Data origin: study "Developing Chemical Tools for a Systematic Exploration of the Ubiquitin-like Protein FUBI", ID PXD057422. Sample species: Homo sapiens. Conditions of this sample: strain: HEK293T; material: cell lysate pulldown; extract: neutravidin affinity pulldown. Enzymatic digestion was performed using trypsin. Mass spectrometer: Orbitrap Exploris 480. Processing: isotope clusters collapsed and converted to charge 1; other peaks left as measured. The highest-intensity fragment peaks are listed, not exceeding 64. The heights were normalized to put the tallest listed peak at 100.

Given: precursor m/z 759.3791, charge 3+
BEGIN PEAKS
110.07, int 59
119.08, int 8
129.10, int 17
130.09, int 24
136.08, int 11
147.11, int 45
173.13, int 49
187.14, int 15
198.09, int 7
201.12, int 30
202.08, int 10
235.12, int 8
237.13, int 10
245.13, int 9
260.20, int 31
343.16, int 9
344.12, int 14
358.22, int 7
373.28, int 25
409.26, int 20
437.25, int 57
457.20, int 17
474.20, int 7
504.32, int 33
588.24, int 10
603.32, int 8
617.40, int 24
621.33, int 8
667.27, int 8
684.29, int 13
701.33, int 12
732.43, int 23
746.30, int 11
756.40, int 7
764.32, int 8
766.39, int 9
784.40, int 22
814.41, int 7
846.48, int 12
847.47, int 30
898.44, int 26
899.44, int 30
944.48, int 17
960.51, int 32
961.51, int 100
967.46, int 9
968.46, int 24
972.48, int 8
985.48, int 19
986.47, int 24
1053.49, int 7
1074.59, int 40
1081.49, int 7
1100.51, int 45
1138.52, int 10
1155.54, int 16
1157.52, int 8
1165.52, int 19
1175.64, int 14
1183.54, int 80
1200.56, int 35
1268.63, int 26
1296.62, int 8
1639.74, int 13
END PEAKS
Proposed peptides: unknown
Precursor neutral mass: 2275.115 Da